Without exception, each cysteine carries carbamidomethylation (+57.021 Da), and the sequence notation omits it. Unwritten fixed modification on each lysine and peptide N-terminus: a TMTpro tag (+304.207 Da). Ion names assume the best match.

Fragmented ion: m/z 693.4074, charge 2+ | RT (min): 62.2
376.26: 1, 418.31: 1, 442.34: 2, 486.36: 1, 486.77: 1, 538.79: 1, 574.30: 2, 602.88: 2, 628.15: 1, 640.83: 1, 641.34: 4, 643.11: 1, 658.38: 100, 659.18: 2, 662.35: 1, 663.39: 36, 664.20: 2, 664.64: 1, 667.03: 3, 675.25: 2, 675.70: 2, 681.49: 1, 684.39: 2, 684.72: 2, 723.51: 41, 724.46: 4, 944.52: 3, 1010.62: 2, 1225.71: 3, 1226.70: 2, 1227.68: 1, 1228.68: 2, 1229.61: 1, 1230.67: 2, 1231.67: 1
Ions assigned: 442.34: y4 | 663.39: b4 | 664.20: b4 isotope | 684.39: prec-H2O 2+ | 723.51: y7 | 724.46: y7 isotope | 944.52: b7
Interpretation: ATADPALPIGR
Reliability: 90%
Mods: only the fixed ones; Calculated monoisotopic mass: 1384.7999 Da; Error: +0.2 ppm; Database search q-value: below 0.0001; From protein: Siderophore biosynthesis non-ribosomal peptide synthetase modules, Bacillibactin synthetase component F (KY5_0911, A0A291Q2I1); Residues: 439-449; Order taken from the database: A1-D4, P5-L7, P8-R11

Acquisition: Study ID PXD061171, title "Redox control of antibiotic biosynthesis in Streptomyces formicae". The sample was sourced from Streptomyces formicae. Conditions of this sample: material: whole-cell biomass; medium: SFM agar; time: 5 days growth. Cleavage enzyme: trypsin. Instrument used: Orbitrap Eclipse. Fragmentation used: CID. Fragment masses are of low resolution, good to about 0.5 m/z.